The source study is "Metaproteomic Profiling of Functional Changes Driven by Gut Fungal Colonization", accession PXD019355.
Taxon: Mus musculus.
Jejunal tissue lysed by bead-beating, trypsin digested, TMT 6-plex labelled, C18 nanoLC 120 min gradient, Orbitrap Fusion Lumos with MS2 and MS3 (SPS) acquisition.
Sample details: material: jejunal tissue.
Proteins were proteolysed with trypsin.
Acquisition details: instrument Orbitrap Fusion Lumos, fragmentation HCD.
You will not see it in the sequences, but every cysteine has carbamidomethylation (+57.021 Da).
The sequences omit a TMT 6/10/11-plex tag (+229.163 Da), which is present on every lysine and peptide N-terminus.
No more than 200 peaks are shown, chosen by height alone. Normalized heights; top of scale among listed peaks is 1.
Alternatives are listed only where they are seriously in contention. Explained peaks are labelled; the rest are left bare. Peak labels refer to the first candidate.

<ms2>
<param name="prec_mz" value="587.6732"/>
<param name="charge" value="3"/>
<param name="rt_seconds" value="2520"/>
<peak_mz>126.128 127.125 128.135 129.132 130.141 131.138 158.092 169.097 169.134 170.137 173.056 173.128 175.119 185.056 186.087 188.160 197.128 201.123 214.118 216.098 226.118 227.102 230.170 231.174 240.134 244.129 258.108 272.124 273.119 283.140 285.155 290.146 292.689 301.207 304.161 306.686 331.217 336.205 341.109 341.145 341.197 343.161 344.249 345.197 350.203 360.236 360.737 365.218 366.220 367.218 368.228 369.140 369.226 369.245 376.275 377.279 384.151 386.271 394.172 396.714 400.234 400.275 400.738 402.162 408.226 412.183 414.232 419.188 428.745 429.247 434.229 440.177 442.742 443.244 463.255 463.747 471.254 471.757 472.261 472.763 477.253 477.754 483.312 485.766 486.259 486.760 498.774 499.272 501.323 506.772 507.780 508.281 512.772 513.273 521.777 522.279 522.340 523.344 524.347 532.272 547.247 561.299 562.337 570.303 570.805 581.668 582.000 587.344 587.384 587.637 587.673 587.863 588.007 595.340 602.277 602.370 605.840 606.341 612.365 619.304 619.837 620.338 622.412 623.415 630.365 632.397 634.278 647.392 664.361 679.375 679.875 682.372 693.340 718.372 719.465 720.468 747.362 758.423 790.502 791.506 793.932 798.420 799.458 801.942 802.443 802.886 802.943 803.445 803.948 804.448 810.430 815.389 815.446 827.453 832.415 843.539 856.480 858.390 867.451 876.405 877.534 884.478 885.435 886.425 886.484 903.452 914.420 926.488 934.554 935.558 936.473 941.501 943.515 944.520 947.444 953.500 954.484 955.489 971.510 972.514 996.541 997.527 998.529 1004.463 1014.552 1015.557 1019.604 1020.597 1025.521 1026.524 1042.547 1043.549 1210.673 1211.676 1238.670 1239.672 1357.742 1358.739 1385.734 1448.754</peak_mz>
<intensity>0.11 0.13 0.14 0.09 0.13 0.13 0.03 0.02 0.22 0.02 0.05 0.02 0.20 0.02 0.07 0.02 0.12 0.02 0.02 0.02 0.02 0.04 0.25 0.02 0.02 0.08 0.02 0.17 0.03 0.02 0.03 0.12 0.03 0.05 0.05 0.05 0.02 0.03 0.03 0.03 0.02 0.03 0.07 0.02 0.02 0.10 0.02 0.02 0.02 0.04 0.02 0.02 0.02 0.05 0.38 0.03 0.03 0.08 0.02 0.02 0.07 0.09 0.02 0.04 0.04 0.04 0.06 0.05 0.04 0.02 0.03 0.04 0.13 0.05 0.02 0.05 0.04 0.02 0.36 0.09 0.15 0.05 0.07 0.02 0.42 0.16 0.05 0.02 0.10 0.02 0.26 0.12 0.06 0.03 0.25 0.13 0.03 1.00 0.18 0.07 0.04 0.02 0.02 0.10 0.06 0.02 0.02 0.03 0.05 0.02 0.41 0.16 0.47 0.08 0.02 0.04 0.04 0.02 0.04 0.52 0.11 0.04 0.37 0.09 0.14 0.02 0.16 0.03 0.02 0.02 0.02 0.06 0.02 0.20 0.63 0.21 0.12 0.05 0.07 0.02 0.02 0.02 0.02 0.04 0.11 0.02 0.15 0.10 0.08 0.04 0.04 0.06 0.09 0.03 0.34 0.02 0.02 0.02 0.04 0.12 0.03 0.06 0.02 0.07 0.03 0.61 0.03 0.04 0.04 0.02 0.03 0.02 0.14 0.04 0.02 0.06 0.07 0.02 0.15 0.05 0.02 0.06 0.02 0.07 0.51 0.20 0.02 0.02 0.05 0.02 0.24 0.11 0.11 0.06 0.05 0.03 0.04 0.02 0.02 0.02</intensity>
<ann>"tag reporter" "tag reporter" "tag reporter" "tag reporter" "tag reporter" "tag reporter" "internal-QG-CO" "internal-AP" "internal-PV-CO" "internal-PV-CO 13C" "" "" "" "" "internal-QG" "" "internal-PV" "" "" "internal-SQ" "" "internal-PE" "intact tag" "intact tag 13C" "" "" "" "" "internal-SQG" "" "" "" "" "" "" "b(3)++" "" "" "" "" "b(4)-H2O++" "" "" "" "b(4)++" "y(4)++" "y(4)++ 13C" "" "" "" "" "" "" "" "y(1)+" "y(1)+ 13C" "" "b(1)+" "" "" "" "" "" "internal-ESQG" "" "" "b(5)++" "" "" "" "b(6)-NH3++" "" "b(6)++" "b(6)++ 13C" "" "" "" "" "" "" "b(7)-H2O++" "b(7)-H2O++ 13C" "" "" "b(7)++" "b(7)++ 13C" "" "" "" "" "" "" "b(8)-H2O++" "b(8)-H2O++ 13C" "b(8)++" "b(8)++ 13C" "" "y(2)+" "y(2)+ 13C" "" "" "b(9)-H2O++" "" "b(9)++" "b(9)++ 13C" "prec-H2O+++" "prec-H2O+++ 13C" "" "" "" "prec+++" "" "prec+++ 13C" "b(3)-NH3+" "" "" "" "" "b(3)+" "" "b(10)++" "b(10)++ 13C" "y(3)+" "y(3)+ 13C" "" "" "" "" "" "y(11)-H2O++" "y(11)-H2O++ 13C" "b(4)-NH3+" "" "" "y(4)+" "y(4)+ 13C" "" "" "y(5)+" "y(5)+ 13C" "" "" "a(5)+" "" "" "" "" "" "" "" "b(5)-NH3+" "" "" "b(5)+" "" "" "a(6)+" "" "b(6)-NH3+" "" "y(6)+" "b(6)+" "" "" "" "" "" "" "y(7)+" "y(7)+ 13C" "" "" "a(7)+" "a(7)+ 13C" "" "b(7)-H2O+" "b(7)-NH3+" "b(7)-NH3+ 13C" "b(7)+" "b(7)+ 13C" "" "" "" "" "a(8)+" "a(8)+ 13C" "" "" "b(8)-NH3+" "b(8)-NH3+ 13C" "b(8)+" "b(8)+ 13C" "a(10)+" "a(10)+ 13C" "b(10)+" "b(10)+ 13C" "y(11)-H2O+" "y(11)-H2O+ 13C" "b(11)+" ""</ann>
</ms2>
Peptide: RPESQGSAPVFK
Probability: 0.99
Could also be: none
Explained intensity: 58%; Species: Mus musculus; Neutral mass: 1759.998 Da